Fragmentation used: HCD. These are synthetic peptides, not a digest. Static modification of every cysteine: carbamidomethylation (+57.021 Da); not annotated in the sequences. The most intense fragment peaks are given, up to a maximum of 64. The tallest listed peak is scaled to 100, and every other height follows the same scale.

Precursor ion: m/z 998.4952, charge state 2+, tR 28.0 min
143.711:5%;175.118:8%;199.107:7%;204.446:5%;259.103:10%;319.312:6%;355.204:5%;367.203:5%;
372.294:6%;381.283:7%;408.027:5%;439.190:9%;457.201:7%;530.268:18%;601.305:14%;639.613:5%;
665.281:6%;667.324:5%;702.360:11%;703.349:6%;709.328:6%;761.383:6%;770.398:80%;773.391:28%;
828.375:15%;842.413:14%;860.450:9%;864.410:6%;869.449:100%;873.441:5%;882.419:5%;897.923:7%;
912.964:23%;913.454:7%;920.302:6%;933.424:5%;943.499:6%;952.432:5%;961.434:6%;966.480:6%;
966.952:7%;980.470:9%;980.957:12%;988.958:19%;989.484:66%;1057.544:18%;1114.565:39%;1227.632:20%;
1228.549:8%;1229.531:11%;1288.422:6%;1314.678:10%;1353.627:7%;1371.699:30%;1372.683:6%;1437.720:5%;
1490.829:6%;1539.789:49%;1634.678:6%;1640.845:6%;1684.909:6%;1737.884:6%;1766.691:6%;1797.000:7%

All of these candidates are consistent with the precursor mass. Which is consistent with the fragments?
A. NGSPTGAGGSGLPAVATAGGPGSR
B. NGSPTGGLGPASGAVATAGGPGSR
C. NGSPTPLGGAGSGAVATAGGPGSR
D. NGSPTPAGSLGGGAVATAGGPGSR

D = NGSPTPAGSLGGGAVATAGGPGSR. Totals of matched b and y ions: 14 for A, 14 for B, 14 for C and 20 for D.

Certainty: near certain, 99%
Annotation: 175.118 y1; 199.107 internal-PT; 259.103 b3; 439.190 b5-H2O; 457.201 b5; 530.268 y6; 601.305 y7; 665.281 b8-NH3; 702.360 y8; 761.383 y19-H2O(2+); 770.398 y19(2+); 773.391 y9; 860.450 y21-H2O(2+); 864.410 b10-H2O; 869.449 y21(2+); 882.419 b10; 912.964 y22(2+); 943.499 y11; 989.484 p-H2O(2+); 1057.544 y13; 1114.565 y14; 1227.632 y15; 1314.678 y16; 1371.699 y17; 1539.789 y19; 1640.845 y20; 1737.884 y21